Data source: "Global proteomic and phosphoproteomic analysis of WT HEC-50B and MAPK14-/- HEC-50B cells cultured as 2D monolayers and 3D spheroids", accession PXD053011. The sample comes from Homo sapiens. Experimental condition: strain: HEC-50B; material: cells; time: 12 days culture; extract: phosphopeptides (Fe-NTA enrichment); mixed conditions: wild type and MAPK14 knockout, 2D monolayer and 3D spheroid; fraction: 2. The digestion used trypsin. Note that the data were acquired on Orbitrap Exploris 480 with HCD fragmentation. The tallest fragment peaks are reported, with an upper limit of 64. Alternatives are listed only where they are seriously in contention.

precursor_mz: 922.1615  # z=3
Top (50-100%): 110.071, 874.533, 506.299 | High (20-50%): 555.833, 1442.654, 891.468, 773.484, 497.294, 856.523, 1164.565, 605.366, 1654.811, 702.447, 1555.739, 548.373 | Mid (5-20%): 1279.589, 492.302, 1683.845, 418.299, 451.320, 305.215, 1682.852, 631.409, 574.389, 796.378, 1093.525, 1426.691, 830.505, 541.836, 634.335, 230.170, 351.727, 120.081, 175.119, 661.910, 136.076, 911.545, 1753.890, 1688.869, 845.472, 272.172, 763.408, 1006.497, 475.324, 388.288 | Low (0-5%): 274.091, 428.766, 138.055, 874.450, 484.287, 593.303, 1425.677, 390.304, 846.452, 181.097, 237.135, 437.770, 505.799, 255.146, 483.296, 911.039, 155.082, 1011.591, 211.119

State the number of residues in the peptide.
24 residues.

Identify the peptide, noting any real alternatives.
[+304.2071]-LGVGAATHVVIYDASDQGLYSAPR (almost certain, 99%)

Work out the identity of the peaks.
110.071 [immonium H], 874.533 [b7], 506.299 [b8 2+], 555.833 [b9 2+], 1442.654 [y13], 891.468 [y8], 773.484 [b6], 497.294 [b8-H2O 2+], 856.523 [b7-H2O], 1164.565 [y11], 605.366 [b10 2+], 1654.811 [y15], 702.447 [b5], 1555.739 [y14], 1279.589 [y12], 418.299 [b1], 305.215 [cleaved tag], 631.409 [b4], 574.389 [b3], 1093.525 [y10], 175.119 [y1], 661.910 [b11 2+], 136.076 [immonium Y], 1753.890 [y16], 272.172 [y2], 763.408 [y7], 1006.497 [y9], 475.324 [b2], 874.450 [y8-NH3], 593.303 [y5], 390.304 [a1], 237.135 [internal HV], 255.146 [y2-NH3], 1011.591 [b8]

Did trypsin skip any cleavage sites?
None were missed.

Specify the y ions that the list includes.
y1, y2, y5, y7, y8, y9, y10, y11, y12, y13, y14, y15 and y16.